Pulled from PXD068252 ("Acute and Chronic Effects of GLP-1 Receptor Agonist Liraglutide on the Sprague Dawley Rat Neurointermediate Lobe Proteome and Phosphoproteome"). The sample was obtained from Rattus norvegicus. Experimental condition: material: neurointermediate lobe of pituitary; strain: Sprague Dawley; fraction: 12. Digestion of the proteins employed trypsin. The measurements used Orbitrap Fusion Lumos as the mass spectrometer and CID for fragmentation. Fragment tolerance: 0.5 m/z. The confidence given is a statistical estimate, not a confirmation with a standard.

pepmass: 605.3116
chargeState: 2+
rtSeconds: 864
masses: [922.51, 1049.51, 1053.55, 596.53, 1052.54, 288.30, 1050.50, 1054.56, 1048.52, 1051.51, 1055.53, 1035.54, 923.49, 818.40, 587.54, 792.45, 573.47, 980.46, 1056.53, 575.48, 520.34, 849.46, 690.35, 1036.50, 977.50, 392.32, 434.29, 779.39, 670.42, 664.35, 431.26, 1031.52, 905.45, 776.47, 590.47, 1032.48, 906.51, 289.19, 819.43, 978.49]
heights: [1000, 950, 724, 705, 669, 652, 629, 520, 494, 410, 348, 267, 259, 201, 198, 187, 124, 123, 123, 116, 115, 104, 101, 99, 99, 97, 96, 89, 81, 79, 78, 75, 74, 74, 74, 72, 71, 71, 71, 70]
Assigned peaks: 596.53: p-18^2, 1035.54: b10, 818.40: y10, 792.45: b7, 520.34: b3, 849.46: b8, 690.35: y8, 1036.50: b10 isotope, 392.32: b1, 664.35: b5, 431.26: b2-18, 906.51: b9, 819.43: y10 isotope
Peptide matches: {"[TMTpro]-SGAGSGAGGER": "90%"}
Mods: a TMTpro tag on the N-terminus
Calculated monoisotopic mass: 1208.6070 Da
Bond coverage: 7 of 10
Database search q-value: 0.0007
Protein: Alpha-1-syntrophin (Snta1, A0A8J8Y1B9)
Protein's organism: Rattus norvegicus
Precursor neutral mass: 1208.609 Da
Order taken from the database: G2-A3, G4-S5, G6-A7